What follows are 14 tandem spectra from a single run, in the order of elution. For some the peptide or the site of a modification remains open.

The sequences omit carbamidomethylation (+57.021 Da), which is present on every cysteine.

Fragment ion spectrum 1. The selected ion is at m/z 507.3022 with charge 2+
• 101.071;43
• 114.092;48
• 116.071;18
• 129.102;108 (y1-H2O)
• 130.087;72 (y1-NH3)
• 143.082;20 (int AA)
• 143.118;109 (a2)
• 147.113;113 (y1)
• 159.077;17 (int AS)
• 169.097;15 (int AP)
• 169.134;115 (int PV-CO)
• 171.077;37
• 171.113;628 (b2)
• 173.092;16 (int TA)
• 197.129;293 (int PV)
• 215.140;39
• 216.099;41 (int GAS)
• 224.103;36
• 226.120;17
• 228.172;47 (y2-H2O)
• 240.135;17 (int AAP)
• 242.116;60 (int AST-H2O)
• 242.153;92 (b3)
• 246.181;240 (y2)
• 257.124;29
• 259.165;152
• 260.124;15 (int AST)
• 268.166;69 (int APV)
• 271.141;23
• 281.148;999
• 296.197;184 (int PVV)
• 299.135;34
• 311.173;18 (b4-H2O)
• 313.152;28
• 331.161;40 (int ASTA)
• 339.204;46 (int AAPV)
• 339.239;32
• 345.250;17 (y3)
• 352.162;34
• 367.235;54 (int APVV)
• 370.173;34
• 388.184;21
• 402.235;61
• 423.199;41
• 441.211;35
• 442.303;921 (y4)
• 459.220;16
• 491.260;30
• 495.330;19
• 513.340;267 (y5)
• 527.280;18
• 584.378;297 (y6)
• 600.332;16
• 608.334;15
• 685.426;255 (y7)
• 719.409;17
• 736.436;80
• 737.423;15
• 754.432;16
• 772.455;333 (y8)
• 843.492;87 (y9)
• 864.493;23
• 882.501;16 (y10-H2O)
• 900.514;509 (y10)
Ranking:
#1 IGASTAAPVVK | near certain, 99%
Molecular formula: C45H80N12O14
Calculated monoisotopic mass: 1012.5917 Da
Explained intensity: 72%
Protein's organism: Acanthamoeba castellanii

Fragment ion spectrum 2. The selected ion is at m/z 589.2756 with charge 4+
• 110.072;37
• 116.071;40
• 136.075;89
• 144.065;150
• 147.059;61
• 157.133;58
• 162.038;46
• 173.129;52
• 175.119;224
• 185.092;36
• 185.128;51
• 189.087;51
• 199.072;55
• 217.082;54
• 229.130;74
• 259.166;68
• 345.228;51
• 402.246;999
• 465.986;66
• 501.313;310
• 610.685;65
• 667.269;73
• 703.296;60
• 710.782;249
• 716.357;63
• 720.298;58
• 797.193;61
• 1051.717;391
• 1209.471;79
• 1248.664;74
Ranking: not identified

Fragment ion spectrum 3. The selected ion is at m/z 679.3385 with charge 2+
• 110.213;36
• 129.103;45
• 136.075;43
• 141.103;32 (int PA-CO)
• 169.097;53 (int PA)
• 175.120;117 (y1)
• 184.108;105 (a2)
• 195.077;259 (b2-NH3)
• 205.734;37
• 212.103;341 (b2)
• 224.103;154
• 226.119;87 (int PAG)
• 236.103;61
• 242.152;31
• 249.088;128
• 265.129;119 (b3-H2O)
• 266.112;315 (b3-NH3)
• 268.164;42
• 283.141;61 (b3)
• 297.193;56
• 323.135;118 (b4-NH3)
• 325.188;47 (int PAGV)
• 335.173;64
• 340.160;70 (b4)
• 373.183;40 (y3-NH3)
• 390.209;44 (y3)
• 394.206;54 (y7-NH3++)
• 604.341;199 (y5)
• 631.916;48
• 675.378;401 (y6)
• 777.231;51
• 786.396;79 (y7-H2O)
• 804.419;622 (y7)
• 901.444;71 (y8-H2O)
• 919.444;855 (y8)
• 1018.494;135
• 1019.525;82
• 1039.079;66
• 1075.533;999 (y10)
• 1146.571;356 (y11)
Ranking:
#1 NPAGVDEATLNTR | near certain, 99%
Molecular formula: C55H92N18O22
Calculated monoisotopic mass: 1356.6634 Da
Explained intensity: 83%
Protein's organism: Acanthamoeba castellanii

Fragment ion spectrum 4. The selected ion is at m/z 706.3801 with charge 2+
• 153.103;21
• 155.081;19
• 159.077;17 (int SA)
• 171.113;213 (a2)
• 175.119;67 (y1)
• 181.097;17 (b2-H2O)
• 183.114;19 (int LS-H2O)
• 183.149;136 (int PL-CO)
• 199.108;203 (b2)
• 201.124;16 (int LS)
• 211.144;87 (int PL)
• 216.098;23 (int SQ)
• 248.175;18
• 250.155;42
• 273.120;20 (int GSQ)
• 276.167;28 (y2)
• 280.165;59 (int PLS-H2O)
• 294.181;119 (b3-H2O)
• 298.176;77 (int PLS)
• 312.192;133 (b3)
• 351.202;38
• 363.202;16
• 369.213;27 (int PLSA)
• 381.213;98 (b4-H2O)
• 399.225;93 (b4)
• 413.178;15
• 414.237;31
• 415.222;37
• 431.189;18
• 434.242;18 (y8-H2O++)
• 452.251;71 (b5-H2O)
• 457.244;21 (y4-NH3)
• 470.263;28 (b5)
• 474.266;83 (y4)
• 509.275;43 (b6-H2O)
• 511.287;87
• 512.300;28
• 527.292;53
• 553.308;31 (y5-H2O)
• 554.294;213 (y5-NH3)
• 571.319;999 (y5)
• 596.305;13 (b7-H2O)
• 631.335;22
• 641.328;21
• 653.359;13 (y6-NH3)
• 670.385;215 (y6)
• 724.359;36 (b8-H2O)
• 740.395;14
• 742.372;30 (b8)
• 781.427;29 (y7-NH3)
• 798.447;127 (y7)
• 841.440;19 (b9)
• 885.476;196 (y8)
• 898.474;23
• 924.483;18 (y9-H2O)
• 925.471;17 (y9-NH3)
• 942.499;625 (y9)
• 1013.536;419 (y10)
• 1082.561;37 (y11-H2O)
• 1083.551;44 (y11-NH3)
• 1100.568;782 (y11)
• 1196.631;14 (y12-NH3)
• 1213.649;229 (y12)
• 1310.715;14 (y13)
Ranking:
#1 TPLSAGSQVPPTTR | near certain, 99%
Molecular formula: C60H102N18O21
Calculated monoisotopic mass: 1410.7467 Da
Explained intensity: 92%
Protein's organism: Acanthamoeba castellanii

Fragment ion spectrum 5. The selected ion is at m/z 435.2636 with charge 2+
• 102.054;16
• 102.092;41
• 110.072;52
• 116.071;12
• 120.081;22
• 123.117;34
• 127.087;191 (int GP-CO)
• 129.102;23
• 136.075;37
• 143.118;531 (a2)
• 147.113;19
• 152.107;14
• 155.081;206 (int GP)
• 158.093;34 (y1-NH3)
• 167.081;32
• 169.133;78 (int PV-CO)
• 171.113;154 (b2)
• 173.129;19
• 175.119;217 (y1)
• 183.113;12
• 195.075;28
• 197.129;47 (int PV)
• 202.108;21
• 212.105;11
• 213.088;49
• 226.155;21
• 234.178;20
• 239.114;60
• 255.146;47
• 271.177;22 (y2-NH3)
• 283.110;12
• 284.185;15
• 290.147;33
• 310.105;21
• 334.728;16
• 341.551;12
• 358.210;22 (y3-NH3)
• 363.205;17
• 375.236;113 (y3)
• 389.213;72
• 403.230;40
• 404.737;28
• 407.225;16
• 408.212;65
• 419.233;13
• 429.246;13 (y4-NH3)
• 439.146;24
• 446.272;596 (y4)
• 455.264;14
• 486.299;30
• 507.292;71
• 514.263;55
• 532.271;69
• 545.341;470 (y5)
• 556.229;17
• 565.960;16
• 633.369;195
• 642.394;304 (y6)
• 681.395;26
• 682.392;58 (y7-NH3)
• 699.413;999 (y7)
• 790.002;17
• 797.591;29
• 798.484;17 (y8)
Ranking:
#1 AVGPVASIR | near certain, 99%
Molecular formula: C38H68N12O11
Calculated monoisotopic mass: 868.5131 Da
Explained intensity: 73%
Protein's organism: Acanthamoeba castellanii

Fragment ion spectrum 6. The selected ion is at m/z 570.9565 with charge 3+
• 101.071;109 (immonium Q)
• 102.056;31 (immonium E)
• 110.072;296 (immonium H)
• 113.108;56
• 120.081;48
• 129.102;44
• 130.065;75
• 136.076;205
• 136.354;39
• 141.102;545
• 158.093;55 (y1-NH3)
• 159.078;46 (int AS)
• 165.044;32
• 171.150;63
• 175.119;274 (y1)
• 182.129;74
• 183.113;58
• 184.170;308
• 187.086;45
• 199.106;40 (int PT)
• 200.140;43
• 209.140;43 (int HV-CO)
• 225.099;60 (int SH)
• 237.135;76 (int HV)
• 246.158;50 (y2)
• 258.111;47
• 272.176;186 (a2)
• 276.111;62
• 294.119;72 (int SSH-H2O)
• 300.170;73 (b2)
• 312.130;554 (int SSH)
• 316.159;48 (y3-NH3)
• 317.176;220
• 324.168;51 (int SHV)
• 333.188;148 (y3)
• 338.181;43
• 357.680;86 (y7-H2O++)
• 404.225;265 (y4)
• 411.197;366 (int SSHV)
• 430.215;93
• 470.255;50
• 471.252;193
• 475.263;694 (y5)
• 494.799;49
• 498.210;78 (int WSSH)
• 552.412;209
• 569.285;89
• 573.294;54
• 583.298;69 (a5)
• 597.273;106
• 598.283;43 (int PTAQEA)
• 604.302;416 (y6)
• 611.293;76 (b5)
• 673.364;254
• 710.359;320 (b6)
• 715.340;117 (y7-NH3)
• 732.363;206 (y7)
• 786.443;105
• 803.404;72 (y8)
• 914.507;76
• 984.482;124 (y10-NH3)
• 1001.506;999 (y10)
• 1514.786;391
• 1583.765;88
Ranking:
#1 IWSSHVPTAQEAASAR | near certain, 99%
Molecular formula: C74H115N23O24
Calculated monoisotopic mass: 1709.8485 Da
Explained intensity: 62%
Protein's organism: Acanthamoeba castellanii

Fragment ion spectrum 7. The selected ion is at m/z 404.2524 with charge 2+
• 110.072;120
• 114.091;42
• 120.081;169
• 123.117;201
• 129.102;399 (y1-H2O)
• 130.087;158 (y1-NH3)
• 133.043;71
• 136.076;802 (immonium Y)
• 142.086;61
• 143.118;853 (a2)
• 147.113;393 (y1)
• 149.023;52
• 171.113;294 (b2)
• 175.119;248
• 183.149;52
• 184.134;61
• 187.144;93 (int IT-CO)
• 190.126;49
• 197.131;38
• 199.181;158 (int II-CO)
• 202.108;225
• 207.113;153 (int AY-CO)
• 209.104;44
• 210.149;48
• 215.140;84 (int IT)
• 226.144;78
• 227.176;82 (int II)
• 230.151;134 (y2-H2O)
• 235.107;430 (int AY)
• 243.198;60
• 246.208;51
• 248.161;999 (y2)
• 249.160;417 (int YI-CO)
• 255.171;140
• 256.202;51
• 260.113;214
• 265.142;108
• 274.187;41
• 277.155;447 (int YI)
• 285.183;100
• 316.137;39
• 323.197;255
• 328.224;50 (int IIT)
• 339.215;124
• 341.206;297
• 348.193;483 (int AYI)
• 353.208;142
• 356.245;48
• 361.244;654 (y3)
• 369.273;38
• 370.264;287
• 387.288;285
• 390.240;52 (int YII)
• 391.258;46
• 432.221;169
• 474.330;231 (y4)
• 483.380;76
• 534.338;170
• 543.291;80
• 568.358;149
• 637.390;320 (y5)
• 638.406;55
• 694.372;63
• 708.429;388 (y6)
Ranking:
#1 VAYIITK | very likely, 95%
Molecular formula: C39H66N8O10
Calculated monoisotopic mass: 806.4902 Da
Explained intensity: 63%
Protein's organism: Acanthamoeba castellanii

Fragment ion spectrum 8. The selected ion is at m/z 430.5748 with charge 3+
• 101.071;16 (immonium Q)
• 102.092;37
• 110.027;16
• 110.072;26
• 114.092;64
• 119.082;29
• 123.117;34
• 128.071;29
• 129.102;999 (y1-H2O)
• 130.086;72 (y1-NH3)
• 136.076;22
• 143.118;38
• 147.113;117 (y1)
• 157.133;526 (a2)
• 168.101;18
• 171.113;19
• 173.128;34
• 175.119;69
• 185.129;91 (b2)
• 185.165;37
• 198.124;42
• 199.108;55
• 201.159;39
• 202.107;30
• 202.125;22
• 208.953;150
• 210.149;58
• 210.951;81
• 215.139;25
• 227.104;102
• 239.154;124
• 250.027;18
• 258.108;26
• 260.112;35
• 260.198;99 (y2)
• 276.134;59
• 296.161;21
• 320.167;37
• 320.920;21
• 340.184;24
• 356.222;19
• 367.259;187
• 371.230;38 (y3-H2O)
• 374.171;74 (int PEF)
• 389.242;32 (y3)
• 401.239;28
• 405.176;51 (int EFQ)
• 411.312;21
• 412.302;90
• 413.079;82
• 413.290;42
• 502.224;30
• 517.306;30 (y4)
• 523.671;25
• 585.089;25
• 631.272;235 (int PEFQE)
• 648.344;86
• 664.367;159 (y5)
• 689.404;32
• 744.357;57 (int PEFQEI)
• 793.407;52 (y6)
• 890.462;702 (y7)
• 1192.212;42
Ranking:
#1 ALSKPEFQEIK | near certain, 99%
Molecular formula: C59H96N14O18
Calculated monoisotopic mass: 1288.7027 Da
Explained intensity: 61%
Protein's organism: Acanthamoeba castellanii

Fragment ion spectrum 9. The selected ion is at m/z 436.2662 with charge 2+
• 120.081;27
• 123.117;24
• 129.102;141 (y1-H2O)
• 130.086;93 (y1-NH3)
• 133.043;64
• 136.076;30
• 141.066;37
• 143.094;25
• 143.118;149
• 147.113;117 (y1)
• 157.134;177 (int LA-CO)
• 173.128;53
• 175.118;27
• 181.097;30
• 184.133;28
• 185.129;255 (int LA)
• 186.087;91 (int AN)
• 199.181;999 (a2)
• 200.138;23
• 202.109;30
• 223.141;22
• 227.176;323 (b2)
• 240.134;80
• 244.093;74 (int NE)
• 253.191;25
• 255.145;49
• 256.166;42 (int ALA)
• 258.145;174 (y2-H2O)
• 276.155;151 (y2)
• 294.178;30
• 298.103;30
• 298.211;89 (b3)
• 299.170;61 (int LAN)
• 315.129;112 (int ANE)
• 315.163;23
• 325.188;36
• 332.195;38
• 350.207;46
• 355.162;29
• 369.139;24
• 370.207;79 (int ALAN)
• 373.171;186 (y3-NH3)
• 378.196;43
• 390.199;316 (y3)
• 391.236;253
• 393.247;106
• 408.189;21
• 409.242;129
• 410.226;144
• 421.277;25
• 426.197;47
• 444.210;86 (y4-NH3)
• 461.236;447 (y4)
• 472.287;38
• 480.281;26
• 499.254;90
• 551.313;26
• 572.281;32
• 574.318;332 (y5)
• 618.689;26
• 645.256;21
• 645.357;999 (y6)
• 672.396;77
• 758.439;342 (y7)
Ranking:
#1 ILALANEK | near certain, 99%
Molecular formula: C39H70N10O12
Calculated monoisotopic mass: 870.5175 Da
Explained intensity: 73%
Protein's organism: Acanthamoeba castellanii

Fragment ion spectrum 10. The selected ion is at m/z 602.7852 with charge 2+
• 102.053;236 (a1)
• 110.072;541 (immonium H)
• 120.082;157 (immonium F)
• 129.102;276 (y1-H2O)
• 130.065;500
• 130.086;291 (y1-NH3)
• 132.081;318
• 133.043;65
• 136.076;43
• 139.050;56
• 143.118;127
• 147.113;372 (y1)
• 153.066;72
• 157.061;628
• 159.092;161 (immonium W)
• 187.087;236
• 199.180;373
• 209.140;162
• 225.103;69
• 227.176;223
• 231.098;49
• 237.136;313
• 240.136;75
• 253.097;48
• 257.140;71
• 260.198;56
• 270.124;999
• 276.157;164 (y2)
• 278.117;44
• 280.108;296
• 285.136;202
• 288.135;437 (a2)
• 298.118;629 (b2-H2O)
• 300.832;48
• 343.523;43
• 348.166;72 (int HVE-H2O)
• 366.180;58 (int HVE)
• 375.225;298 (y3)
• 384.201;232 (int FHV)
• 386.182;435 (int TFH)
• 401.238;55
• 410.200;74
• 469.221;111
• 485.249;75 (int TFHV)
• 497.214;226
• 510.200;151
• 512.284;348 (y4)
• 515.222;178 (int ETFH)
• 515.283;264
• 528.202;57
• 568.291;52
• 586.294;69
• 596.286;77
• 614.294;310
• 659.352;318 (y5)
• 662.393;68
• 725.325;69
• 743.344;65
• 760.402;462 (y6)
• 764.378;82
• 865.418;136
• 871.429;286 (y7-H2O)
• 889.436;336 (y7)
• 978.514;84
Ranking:
#1 EWETFHVEK | near certain, 99%
Molecular formula: C56H77N13O17
Calculated monoisotopic mass: 1203.5560 Da
Explained intensity: 47%
Protein's organism: Acanthamoeba castellanii

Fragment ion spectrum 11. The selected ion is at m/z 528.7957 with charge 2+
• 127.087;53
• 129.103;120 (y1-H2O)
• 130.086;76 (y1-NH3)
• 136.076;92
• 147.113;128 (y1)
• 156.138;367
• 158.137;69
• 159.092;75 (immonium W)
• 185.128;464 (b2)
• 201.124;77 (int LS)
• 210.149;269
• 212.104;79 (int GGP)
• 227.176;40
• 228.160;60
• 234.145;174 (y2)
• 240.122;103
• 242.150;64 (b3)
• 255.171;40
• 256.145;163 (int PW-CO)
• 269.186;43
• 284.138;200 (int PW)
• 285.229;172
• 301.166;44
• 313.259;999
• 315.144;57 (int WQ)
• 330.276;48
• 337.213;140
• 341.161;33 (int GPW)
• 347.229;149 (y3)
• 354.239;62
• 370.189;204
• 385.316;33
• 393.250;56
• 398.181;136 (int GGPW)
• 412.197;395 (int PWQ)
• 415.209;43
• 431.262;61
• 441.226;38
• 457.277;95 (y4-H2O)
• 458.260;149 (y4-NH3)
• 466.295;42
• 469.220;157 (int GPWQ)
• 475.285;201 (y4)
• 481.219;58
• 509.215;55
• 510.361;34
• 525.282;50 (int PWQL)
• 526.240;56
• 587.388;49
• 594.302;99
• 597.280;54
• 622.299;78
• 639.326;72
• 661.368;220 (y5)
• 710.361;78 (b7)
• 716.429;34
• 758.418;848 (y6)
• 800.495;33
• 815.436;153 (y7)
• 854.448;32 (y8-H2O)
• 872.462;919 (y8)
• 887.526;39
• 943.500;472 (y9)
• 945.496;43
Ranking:
#1 LAGGPWQLSK | near certain, 99%
Molecular formula: C49H77N13O13
Calculated monoisotopic mass: 1055.5764 Da
Explained intensity: 60%
Protein's organism: Acanthamoeba castellanii

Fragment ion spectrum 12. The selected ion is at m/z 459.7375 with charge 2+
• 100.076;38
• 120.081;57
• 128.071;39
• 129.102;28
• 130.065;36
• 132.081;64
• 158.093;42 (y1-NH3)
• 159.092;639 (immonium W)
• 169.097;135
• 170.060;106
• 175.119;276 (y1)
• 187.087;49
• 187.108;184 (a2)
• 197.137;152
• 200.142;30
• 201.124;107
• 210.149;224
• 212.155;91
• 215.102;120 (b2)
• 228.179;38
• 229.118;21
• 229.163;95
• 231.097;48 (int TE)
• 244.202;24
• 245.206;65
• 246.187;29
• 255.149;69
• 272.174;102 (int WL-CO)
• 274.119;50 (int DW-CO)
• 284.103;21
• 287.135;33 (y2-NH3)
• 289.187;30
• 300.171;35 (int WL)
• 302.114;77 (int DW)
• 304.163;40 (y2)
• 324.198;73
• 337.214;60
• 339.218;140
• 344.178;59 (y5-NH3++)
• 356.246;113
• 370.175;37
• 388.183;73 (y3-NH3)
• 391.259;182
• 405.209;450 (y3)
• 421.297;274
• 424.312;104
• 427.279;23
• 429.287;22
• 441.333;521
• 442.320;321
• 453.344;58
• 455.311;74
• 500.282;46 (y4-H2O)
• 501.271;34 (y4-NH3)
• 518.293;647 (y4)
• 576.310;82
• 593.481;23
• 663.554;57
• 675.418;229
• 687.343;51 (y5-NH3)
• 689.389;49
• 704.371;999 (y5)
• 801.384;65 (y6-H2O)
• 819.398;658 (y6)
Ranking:
#1 VDWLTER | near certain, 98%
Molecular formula: C41H63N11O13
Calculated monoisotopic mass: 917.4607 Da
Explained intensity: 54%
Protein's organism: Acanthamoeba castellanii

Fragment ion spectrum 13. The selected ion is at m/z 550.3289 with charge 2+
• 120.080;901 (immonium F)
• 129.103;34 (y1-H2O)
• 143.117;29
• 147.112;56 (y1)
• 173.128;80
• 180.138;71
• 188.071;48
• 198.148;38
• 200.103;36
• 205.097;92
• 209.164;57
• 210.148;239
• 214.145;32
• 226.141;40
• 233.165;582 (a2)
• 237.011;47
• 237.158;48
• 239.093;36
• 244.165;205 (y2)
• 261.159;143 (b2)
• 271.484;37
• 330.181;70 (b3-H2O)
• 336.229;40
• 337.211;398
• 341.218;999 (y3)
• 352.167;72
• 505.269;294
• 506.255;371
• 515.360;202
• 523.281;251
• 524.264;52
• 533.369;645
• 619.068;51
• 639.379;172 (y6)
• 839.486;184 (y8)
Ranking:
#1 FLSIGIQPPK | likely, 80%

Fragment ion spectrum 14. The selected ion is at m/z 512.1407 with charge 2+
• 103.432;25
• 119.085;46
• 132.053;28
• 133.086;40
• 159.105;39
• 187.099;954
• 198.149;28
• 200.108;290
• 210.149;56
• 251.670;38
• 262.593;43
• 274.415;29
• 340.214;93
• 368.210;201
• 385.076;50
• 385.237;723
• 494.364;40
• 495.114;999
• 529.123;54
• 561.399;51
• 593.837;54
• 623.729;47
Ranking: no peptide assigned

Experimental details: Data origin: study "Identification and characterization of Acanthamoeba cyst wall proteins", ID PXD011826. The origin of the sample is Acanthamoeba castellanii str. Neff. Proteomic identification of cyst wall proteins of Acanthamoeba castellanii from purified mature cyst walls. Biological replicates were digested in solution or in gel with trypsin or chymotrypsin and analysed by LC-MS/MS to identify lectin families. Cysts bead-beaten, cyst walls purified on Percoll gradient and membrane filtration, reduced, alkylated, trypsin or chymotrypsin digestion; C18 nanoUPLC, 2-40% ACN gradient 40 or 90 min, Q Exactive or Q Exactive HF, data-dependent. Sample conditions: strain: Neff; material: purified mature cyst walls. The protease here was trypsin.